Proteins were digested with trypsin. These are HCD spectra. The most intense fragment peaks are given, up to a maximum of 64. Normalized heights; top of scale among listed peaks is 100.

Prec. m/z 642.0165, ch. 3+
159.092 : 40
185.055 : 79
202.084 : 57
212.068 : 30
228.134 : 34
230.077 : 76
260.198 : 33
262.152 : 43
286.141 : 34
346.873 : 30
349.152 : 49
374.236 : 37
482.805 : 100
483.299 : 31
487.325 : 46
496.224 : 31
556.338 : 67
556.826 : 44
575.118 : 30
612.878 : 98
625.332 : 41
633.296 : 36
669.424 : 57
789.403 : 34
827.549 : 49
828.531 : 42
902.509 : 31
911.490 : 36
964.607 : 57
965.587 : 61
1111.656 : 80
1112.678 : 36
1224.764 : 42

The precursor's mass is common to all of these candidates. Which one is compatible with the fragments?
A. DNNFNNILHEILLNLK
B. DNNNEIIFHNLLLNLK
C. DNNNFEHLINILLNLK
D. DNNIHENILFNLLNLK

DNNNEIIFHNLLLNLK, labeled B.

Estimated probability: 0.99
Assignments: y8++ = 482.805, y10++ = 612.878, y9 = 1111.656, b2 = 230.077, y9++ = 556.338, y8 = 964.607, a2 = 202.084, y11++ = 669.424, y7 = 827.549, y4 = 487.325, y10 = 1224.764, y3 = 374.236, int(NL) = 228.134, y2 = 260.198, b2-H2O = 212.068